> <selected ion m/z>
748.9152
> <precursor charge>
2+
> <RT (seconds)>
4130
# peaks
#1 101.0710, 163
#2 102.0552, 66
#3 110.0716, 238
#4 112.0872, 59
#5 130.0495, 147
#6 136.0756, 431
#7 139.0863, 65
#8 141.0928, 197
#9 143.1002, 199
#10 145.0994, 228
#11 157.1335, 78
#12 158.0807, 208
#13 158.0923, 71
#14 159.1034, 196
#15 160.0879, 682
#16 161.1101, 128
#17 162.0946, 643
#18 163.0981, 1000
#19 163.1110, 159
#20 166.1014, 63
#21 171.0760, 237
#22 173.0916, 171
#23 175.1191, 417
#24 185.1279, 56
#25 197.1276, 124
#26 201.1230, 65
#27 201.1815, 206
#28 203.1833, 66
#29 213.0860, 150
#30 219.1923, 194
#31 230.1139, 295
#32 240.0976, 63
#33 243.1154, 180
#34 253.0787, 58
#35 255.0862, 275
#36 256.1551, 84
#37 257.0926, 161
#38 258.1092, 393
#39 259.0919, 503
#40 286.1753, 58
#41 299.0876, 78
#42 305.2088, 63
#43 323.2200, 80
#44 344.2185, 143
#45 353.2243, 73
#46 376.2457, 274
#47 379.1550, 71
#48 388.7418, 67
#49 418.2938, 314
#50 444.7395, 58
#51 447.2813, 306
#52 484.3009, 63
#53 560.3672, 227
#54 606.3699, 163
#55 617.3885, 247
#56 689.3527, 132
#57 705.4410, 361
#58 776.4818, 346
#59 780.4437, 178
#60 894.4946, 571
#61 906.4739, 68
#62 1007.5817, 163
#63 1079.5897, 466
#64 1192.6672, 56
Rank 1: [+304.2054]-AALGYNILTQE, probability 99%
Molecular formula: C60[13C]7H109N16[15N]O21
Matched intensity: 28%
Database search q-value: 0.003
Source protein: Complement component C8 alpha chain (C8A, P07357)
Protein positions: 152-162
Termini: one end was not made by the enzyme
Residues whose order the peaks leave open: L8-E11
What each peak is: 894.4946 [b6], 259.0919 [y2-NH3], 136.0756 [imm Y], 258.1092 [y2-H2O], 447.2813 [b2], 376.2457 [b1], 617.3885 [b4], 560.3672 [b3], 780.4437 [b5], 1007.5817 [b7], 101.0710 [imm Q], 130.0495 [y1-H2O], 102.0552 [imm E], 305.2088 [cleaved tag]

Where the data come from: The sample analysed here came from Homo sapiens. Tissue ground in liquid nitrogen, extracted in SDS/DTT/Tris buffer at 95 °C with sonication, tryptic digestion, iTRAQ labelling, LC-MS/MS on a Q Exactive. Experimental condition: material: uterosacral ligament connective tissue. The enzyme used for digestion was trypsin. The mass spectrometer used for acquisition was Q Exactive.